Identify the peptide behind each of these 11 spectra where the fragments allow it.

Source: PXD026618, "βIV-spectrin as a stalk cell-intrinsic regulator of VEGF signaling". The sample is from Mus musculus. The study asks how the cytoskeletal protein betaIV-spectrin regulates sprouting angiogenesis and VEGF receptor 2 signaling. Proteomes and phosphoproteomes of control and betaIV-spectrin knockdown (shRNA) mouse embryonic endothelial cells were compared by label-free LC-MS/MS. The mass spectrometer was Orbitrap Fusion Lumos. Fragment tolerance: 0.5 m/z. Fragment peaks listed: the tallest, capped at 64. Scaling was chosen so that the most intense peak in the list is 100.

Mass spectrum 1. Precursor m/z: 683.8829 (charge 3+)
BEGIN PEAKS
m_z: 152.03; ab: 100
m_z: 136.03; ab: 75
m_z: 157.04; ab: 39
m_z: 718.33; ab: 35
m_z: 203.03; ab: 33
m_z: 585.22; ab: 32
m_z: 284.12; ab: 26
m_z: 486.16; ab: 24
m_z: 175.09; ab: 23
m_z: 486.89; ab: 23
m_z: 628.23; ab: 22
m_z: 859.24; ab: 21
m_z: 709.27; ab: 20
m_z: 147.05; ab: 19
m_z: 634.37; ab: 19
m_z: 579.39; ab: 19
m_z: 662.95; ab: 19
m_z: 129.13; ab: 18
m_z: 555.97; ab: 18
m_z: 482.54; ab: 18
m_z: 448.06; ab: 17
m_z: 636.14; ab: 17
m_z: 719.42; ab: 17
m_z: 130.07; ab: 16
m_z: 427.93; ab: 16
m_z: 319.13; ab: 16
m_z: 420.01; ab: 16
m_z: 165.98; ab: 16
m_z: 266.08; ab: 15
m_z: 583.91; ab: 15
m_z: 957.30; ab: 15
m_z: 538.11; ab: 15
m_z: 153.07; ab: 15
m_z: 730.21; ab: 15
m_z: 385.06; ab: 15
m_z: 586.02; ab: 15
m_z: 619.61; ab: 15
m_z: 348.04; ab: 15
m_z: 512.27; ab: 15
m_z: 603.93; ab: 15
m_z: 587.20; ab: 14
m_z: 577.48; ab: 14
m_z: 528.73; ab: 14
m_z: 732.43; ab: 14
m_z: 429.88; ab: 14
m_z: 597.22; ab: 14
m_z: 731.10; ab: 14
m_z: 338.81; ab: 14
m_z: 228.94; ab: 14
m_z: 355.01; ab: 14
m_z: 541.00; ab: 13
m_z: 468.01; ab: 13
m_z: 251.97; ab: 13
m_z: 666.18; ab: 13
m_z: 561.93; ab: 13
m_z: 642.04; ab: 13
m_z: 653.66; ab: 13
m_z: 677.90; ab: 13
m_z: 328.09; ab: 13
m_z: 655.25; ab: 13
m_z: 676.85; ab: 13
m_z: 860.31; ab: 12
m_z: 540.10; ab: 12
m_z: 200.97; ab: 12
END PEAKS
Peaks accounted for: none made
Suggested sequence: not identified

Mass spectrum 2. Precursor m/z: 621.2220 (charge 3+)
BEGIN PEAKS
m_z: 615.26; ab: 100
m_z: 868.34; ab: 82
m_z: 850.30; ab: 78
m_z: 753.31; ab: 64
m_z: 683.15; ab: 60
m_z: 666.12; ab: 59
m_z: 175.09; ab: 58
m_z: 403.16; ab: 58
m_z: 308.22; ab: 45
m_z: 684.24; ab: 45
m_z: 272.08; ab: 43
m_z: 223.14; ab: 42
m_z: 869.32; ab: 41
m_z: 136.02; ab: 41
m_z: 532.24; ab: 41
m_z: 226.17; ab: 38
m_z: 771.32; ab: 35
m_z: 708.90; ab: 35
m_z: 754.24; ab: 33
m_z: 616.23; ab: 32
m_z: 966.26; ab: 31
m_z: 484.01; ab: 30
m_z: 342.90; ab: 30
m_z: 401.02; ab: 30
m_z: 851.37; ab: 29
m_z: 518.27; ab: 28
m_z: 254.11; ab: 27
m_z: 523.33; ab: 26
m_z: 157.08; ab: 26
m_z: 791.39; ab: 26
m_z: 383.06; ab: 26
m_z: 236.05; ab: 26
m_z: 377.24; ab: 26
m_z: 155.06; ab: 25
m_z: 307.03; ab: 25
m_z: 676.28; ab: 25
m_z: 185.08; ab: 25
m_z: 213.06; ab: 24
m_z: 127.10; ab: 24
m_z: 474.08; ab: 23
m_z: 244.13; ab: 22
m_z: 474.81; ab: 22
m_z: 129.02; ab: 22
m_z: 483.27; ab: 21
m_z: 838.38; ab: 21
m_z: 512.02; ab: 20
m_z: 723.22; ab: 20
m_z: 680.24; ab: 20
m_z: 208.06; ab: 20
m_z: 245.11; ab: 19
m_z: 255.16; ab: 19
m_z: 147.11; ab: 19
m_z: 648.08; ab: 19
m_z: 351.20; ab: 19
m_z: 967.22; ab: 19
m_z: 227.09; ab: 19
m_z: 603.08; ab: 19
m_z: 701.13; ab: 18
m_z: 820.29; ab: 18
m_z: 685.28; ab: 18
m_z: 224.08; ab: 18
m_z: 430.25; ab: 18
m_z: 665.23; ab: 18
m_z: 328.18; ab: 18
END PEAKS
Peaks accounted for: 175.09: y1, 403.16: y3, 518.27: y4, 615.26: y5, 308.22: y5++, 869.32: y7, 966.26: y8, 484.01: y8++, 532.24: y9++, 771.32: y7-H3PO4, 474.81: y8-H2O++, 523.33: y9-H2O++, 272.08: b3-H3PO4, 401.02: b4-H3PO4, 701.13: b7-H3PO4, 157.08: y1-H2O or b2-H3PO4, 616.23: y5 13C, 967.22: y8 13C
Suggested sequence: SS[+79.9663]DEENGPPSS[+79.9663]PDLDR
Certainty: 0.60
Lower-ranked matches: S[+79.9663]SDEENGPPSS[+79.9663]PDLDR (prob. 0.35)
Localization is not certain.

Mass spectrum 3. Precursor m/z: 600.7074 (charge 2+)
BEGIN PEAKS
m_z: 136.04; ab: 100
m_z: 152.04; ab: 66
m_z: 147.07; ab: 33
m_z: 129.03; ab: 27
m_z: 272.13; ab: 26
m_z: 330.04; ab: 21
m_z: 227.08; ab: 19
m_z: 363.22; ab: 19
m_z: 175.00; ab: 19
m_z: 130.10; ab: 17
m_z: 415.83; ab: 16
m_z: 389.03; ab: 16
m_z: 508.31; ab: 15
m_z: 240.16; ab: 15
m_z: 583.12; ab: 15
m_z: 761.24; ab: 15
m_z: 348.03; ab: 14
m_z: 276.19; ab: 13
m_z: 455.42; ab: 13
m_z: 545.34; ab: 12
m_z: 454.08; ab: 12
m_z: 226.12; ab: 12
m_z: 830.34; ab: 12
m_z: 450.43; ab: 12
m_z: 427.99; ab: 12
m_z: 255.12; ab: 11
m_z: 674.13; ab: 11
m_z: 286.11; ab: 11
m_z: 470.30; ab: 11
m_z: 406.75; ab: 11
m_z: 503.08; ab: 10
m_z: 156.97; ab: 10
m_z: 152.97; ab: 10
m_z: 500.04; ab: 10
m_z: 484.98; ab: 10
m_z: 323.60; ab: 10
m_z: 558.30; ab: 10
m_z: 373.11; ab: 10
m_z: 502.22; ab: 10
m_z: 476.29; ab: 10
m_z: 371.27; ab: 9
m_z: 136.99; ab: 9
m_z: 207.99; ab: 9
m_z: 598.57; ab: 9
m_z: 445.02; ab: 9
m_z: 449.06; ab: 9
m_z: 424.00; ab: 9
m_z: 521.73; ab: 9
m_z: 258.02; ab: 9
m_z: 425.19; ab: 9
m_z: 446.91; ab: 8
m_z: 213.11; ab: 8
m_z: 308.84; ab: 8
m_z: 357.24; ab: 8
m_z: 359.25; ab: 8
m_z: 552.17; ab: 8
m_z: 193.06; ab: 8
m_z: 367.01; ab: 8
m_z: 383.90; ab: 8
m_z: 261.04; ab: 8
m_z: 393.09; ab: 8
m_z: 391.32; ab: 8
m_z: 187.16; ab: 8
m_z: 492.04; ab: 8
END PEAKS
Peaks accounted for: 276.19: y2, 363.22: y3, 476.29: y4, 175.00: b2, 558.30: b5, 129.03: y1-H2O, 545.34: y5-H3PO4, 761.24: y7-H3PO4, 156.97: b2-H2O, 147.07: y1 or a2
Suggested sequence: SSS[+79.9663]SES[+79.9663]LSEK
Certainty: 0.35
Lower-ranked matches: SS[+79.9663]SSES[+79.9663]LSEK (prob. 0.25); SSSS[+79.9663]ES[+79.9663]LSEK (prob. 0.15); S[+79.9663]SSSES[+79.9663]LSEK (prob. 0.10); other (prob. 0.15)
Localization is not certain.

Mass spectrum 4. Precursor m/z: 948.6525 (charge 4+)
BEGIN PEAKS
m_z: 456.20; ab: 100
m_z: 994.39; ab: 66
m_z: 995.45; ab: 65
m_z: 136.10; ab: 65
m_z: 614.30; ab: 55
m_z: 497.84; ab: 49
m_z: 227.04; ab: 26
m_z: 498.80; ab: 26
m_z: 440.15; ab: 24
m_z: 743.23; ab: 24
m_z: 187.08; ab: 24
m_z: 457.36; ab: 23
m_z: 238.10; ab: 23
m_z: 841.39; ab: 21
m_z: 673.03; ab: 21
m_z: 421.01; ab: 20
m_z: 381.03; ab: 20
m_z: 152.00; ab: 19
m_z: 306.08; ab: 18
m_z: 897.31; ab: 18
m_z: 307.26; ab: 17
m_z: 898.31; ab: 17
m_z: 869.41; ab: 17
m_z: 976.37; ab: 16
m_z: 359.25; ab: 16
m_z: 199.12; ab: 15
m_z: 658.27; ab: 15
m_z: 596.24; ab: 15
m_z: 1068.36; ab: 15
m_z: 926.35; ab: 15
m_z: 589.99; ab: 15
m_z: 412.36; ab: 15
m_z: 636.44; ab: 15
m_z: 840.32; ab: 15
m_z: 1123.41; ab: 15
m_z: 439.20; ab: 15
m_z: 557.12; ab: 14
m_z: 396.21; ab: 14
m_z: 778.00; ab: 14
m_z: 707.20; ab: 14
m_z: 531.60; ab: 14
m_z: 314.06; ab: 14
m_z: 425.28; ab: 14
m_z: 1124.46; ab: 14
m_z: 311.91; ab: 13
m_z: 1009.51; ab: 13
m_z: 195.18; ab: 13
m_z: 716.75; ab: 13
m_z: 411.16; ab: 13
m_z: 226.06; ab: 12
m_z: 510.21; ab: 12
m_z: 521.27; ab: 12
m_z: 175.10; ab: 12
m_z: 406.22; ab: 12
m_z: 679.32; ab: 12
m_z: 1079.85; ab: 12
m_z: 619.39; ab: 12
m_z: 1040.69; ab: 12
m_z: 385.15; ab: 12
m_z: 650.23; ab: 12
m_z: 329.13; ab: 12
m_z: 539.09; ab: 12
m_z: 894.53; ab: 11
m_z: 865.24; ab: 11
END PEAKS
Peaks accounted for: none made
Suggested sequence: no reliable match

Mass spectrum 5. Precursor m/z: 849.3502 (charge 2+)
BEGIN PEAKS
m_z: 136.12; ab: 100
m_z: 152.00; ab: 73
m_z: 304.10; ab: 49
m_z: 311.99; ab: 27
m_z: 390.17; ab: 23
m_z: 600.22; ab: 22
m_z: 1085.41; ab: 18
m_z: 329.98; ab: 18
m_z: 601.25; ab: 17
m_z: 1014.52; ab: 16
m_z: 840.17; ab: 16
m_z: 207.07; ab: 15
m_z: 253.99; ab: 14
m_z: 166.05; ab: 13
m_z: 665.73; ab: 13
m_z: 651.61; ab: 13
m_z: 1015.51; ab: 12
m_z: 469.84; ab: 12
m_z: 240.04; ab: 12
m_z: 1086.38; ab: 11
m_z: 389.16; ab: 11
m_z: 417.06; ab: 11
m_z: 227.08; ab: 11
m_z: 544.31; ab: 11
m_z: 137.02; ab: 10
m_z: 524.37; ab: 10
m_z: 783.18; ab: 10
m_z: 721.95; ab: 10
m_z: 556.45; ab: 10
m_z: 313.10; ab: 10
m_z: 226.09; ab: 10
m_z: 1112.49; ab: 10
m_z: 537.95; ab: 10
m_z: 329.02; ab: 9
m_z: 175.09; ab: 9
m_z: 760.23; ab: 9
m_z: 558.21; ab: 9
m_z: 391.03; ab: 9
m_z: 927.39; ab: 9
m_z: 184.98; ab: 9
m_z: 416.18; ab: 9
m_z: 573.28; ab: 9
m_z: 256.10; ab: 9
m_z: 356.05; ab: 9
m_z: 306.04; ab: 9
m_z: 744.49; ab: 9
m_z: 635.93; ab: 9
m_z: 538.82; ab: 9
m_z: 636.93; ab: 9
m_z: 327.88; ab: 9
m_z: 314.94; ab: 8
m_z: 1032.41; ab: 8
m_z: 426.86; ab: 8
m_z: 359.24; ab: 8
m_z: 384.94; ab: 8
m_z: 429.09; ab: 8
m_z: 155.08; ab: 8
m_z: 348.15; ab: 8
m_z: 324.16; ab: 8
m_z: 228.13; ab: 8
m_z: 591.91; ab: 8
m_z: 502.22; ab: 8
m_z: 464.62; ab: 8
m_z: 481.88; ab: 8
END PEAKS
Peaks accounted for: 175.09: y1, 390.17: y3, 600.22: y5, 469.84: y8++, 1112.49: y10, 314.94: b2, 760.23: b7, 927.39: y9-H3PO4, 464.62: y9-H3PO4++, 1014.52: y10-H3PO4, 1085.41: y11-H3PO4, 304.10: b3-H3PO4, 417.06: b4-H3PO4, 558.21: a5, 1015.51: y10-H3PO4 13C, 1086.38: y11-H3PO4 13C
Suggested sequence: S[+79.9663]FSLASSGNS[+79.9663]PISQR
Certainty: 0.75
Lower-ranked matches: SFS[+79.9663]LASSGNS[+79.9663]PISQR (prob. 0.25)
Localization is not certain.

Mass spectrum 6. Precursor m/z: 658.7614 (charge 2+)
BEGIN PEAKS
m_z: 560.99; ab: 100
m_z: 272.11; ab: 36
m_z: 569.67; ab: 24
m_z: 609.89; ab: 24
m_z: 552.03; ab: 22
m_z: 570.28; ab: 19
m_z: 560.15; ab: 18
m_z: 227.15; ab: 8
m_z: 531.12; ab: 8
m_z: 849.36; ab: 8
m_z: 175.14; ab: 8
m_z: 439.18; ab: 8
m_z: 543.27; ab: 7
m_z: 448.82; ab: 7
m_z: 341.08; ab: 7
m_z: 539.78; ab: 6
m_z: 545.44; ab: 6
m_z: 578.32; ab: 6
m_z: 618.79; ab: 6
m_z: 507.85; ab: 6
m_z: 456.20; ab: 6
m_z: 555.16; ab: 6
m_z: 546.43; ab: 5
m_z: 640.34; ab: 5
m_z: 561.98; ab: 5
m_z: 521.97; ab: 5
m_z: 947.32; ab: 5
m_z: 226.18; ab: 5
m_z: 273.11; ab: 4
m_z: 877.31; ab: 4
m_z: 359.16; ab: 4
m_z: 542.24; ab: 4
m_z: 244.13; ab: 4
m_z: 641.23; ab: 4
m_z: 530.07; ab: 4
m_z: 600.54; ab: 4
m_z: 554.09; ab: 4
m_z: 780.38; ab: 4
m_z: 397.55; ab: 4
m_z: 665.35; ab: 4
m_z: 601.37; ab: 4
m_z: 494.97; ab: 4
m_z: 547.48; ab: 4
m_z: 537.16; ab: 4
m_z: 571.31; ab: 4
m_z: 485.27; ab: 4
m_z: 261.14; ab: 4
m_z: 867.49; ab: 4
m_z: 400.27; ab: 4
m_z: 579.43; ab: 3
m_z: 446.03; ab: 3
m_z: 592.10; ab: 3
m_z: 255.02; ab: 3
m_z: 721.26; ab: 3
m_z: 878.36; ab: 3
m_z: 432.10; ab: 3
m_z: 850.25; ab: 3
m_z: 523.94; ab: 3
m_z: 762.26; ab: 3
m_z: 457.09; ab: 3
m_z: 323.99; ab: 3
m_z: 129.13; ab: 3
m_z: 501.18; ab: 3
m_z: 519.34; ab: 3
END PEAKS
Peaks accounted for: 175.14: y1, 272.11: y2, 439.18: y3, 554.09: y4, 244.13: b2, 341.08: y3-H3PO4, 456.20: y4-H3PO4, 721.26: y6-H3PO4, 226.18: b2-H2O, 227.15: b2-NH3, 400.27: b4-H3PO4, 780.38: b7-H3PO4, 947.32: b8-H3PO4, 609.89: p-H3PO4++
Suggested sequence: SRS[+79.9663]SHKDS[+79.9663]PR
Certainty: 0.45
Lower-ranked matches: SRSS[+79.9663]HKDS[+79.9663]PR (prob. 0.40); S[+79.9663]RSSHKDS[+79.9663]PR (prob. 0.10)
Localization is not certain.

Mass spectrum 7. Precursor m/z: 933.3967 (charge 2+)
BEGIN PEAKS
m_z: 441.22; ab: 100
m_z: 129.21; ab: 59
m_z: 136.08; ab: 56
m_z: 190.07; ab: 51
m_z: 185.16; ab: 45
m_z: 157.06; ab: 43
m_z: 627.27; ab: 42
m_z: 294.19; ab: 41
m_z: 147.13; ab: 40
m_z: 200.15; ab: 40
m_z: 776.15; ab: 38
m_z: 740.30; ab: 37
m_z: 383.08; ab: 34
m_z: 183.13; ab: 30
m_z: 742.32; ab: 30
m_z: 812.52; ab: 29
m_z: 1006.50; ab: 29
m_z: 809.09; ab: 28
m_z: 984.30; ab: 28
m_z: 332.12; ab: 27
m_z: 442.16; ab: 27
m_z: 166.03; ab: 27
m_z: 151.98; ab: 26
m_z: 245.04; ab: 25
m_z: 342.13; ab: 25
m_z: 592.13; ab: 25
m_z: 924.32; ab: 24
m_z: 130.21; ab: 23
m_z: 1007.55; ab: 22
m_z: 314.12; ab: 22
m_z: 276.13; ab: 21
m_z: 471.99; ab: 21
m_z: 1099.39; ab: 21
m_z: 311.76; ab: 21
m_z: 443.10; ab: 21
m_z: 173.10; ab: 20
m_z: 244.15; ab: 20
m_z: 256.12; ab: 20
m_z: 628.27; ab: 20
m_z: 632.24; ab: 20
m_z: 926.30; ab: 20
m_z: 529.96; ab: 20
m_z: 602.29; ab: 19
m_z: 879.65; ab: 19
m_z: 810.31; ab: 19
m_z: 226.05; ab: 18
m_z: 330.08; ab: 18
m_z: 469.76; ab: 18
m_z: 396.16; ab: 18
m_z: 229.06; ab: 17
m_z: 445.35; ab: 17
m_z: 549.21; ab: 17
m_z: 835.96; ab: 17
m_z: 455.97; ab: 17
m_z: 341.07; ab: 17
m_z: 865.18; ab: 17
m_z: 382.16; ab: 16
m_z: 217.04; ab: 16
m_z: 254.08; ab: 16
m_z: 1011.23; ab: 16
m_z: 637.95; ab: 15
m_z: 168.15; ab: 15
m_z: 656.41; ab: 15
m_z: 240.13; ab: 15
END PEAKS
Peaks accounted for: 147.13: y1, 294.19: y2, 441.22: y3, 627.27: y5, 742.32: y6, 1099.39: y9, 200.15: b2, 1011.23: b9, 276.13: y2-H2O, 183.13: b2-NH3, 865.18: b8-NH3, 924.32: p-H2O++, 442.16: y3 13C, 628.27: y5 13C
Suggested sequence: AQPSSS[+79.9663]EDELDSVFFK
Certainty: 0.70
Lower-ranked matches: AQPSS[+79.9663]SEDELDSVFFK (prob. 0.25); AQPS[+79.9663]SSEDELDSVFFK (prob. 0.05)
Localization is not certain.

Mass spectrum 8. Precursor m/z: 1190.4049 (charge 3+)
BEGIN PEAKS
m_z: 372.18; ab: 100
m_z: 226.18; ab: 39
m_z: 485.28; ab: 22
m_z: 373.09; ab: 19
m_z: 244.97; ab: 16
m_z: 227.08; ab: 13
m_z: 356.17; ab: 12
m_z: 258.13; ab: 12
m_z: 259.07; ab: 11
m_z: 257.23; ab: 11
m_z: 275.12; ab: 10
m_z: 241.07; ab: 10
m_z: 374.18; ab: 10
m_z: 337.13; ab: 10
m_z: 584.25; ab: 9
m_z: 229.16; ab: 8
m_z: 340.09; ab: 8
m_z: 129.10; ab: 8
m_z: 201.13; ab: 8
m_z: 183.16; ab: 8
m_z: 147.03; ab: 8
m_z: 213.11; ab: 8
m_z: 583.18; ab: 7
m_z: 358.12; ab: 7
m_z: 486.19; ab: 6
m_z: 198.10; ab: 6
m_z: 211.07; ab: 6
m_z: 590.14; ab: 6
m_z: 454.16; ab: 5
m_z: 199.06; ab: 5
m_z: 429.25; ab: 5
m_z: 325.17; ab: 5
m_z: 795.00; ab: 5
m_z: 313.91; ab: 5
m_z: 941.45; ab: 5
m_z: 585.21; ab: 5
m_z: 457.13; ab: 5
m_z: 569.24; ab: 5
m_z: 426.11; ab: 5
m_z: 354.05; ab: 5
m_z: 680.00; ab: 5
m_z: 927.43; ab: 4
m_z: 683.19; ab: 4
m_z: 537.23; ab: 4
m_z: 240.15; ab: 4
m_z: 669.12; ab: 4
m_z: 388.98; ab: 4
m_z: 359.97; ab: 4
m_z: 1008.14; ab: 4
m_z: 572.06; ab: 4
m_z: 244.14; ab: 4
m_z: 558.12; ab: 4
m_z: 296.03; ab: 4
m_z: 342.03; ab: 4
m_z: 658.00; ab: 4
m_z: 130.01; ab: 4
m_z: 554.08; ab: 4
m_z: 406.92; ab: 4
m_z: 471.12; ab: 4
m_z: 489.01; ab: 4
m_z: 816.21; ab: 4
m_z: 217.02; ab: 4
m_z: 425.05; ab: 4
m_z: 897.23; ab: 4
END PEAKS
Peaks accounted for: none made
Suggested sequence: no confident match

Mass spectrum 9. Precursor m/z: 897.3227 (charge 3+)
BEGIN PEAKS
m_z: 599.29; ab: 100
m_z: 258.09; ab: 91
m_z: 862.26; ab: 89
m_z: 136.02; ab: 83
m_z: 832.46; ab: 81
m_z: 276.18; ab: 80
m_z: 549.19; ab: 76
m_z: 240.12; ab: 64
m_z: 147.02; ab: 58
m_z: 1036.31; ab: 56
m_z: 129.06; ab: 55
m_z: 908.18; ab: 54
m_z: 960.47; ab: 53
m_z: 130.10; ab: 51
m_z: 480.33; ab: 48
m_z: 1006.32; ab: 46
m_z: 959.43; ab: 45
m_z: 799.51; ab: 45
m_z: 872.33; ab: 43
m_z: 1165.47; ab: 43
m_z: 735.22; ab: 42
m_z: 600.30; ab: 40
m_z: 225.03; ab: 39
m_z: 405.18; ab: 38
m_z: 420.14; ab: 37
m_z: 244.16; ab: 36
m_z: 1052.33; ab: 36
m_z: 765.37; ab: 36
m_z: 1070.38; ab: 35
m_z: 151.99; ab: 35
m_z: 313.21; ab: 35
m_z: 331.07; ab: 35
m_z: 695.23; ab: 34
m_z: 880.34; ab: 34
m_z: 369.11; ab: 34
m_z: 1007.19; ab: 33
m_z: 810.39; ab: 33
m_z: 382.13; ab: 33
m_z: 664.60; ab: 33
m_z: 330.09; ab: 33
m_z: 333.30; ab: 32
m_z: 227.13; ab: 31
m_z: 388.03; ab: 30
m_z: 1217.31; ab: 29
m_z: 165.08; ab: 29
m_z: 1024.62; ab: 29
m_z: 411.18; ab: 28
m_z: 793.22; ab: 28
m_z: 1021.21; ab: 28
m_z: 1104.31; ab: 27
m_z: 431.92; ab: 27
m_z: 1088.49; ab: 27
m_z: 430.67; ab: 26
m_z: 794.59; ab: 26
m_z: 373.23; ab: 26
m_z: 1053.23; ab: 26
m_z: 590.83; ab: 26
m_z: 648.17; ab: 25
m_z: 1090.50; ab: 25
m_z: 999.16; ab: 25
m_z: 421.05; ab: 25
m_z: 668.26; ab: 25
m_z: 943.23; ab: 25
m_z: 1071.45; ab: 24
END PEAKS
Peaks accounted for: 147.02: y1, 276.18: y2, 420.14: y4, 549.19: y5, 648.17: y6, 735.22: y7, 872.33: y8, 959.43: y9, 480.33: y9++, 1088.49: y10, 244.16: b2, 411.18: b3, 373.23: b5++, 1104.31: b8, 1217.31: b9, 129.06: y1-H2O
Suggested sequence: SRS[+79.9663]S[+79.9663]S[+79.9663]EDDIEQQESHSVESGEK
Certainty: 0.98
Modifications: phosphorylation on S3, phosphorylation on S4 and phosphorylation on S5
Formula: C95H155N30O55P3

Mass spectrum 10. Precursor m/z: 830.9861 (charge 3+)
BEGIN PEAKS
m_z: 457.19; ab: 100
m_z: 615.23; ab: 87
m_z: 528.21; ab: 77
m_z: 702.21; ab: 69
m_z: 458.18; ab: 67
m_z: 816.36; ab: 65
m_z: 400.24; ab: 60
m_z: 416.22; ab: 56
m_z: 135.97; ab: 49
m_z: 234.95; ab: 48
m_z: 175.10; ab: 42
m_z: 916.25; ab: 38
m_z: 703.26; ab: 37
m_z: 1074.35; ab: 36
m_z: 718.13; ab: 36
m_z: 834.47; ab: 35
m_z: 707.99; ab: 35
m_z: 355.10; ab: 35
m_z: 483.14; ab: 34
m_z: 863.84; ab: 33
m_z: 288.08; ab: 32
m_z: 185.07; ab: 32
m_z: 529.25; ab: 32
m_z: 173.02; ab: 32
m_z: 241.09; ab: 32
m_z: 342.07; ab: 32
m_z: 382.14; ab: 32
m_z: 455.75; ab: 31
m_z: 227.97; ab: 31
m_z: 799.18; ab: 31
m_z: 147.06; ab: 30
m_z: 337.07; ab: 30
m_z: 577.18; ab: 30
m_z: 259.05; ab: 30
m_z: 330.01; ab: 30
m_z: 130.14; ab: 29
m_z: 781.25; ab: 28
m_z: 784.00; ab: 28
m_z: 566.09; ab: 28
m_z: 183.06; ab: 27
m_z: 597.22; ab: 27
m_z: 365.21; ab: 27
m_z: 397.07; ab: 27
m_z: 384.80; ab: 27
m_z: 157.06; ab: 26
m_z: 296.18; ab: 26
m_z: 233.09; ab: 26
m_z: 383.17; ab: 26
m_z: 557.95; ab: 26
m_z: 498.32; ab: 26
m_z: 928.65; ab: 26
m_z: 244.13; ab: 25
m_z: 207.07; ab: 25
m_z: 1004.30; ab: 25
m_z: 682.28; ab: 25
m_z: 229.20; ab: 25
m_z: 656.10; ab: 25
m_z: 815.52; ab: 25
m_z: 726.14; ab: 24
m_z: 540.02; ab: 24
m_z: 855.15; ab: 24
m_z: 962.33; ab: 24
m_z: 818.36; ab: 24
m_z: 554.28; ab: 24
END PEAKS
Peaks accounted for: none made
Suggested sequence: no peptide assigned

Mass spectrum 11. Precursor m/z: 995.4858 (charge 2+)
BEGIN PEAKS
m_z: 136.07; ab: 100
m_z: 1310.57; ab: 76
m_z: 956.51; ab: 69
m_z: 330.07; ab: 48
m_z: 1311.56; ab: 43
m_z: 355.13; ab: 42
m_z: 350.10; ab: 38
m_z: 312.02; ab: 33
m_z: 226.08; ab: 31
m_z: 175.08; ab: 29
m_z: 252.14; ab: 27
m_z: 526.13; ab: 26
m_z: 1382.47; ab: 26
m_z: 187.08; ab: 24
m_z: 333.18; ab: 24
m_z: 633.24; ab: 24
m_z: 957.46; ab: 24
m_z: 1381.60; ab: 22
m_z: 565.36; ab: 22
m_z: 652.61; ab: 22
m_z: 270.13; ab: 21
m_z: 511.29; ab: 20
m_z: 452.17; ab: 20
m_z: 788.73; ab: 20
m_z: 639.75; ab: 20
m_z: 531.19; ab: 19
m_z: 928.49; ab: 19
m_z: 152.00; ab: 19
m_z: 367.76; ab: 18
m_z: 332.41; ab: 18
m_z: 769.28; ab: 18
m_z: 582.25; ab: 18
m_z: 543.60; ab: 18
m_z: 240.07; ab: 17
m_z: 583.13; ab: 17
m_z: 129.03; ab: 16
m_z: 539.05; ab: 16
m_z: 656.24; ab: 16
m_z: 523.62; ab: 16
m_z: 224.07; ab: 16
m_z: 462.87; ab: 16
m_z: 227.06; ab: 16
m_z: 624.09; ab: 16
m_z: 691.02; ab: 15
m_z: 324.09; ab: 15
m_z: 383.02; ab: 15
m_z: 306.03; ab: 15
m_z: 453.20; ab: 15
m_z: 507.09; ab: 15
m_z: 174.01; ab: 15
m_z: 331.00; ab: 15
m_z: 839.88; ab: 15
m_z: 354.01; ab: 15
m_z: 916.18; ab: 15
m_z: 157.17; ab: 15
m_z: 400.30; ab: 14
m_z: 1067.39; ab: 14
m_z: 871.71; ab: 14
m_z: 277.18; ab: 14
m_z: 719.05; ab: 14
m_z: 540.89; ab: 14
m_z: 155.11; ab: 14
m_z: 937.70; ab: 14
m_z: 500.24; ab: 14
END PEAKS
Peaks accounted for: 175.08: y1, 333.18: y3, 633.24: y6, 956.51: y9, 1310.57: y13, 1381.60: y14, 270.13: b3-H3PO4, 350.10: b3-H2O, 511.29: b5-H3PO4, 582.25: b6-H3PO4, 957.46: y9 13C, 1311.56: y13 13C
Suggested sequence: S[+79.9663]VTIQAPAGEPLLANDSAR
Certainty: 0.65
Lower-ranked matches: SVT[+79.9663]IQAPAGEPLLANDSAR (prob. 0.35)
Localization is not certain.